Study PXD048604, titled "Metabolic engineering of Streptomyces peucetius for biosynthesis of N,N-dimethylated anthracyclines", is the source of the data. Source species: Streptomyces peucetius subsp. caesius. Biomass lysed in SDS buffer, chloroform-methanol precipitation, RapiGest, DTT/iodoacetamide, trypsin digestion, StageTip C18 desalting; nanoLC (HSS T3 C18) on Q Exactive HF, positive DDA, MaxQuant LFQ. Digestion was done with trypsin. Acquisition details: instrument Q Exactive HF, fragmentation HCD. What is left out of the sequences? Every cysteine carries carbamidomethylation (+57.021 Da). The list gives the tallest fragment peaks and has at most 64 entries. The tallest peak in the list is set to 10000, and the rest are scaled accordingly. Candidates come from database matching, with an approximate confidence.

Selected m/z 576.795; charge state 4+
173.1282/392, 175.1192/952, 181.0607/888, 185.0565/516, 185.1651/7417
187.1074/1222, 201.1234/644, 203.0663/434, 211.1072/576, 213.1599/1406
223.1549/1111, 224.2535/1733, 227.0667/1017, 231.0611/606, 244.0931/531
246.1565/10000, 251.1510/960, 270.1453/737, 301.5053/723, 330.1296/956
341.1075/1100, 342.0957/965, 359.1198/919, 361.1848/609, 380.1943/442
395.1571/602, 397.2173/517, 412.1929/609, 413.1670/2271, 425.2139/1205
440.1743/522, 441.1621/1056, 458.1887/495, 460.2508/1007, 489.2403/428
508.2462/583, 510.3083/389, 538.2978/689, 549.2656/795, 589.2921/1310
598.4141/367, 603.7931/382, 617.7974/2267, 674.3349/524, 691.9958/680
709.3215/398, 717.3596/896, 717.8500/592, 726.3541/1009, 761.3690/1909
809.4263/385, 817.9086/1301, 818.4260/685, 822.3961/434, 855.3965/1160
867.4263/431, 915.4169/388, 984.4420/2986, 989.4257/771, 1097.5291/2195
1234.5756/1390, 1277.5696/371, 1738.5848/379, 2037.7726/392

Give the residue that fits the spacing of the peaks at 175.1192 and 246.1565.
That is a gap of 71.0373, so it matches alanine (A) (residue mass 71.0371).

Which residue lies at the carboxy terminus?
R = arginine.

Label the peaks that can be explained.
* 175.1192 = y1+
* 246.1565 = y2+
* 361.1848 = y3+
* 460.2508 = y4+
* 589.2921 = y5+
* 726.3541 = y6+
* 855.3965 = y7+
* 984.4420 = y8+
* 1097.5291 = y9+
* 549.2656 = y9++
* 1234.5756 = y10+
* 617.7974 = y10++
* 412.1929 = y10+++
* 674.3349 = y11++
* 717.8500 = y12++
* 761.3690 = y13++
* 817.9086 = y14++
* 213.1599 = b2+
* 709.3215 = y6-NH3+
* 185.1651 = a2+
* 173.1282 = int LS-CO
* 201.1234 = int LS
* 203.0663 = int DD-CO
* 223.1549 = int IH-CO
* 231.0611 = int DD
* 244.0931 = int QD
* 251.1510 = int IH
* 330.1296 = int DDV
* 359.1198 = int QDD
* 380.1943 = int HIE
* 425.2139 = int SSIH
* 458.1887 = int VQDD

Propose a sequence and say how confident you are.
1. LVQDDVLSSIHIEEHEVDAR - confident, 99%

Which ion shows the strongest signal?
What appears at m/z 246.1565 is y2+, namely the last 2 residues (AR), charge 1+.

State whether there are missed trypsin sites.
The peptide contains none.

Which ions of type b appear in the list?
b2.